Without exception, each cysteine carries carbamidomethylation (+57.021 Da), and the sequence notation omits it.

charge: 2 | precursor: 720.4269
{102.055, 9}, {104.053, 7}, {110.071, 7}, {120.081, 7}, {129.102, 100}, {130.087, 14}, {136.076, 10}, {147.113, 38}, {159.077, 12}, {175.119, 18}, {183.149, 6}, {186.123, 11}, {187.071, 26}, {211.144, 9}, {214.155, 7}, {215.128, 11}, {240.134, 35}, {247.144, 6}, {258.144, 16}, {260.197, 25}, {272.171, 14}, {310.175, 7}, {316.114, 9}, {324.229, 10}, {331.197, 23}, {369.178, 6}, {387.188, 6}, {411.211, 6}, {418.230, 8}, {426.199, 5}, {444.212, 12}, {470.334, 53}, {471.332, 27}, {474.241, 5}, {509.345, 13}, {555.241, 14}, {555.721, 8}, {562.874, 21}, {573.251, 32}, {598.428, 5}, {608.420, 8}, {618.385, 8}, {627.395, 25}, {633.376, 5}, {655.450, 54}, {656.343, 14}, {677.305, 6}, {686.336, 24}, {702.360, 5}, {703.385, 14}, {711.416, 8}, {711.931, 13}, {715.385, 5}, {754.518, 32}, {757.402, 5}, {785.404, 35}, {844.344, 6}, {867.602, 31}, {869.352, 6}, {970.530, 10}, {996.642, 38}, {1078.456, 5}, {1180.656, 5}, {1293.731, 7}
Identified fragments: y1 = 147.113, y2 = 260.197, y4 = 470.334, y5 = 598.428, y6 = 655.450, y7 = 754.518, y8 = 867.602, y9 = 996.642, y10^2+ = 562.874, y11^2+ = 627.395, b2 = 187.071, b3 = 316.114, b4 = 444.212, b5 = 573.251, b6 = 686.336, b7 = 785.404, b11 = 1180.656, b12 = 1293.731, y1-H2O = 129.102, y1-NH3 = 130.087, y11-H2O^2+ = 618.385, b4-H2O = 426.199, b5-H2O = 555.241, a2 = 159.077, precursor-H2O^2+ = 711.416, int. PL-CO = 183.149, int. GK = 186.123, int. PL = 211.144, int. EK-H2O = 240.134, int. EK = 258.144, int. PLL = 324.229, int. EEK-H2O = 369.178, int. EEK = 387.188, E immonium = 102.055
Top hit: GEEKELVGKPLLK
Match confidence: 0.99
Next best: none found
Modified residues: none
Calculated monoisotopic mass: 1438.8395 Da
Precursor error: -0.2 ppm
Explained intensity: 72%
Backbone bonds with an ion: 10 of 12
Observed mass: 1438.839 Da
Residues whose order the peaks leave open: G1-E2, P10-L11

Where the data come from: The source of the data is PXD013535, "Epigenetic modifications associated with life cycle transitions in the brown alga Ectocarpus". The biological source of the sample is Ectocarpus siliculosus. Sample details: strain: Ec32; material: histones from isolated nuclei; extract: acid-extracted histones, SDS-PAGE gel band, protease digest. Digest: trypsin. The fragmentation method was HCD, and the measurements were made on Q Exactive HF-X.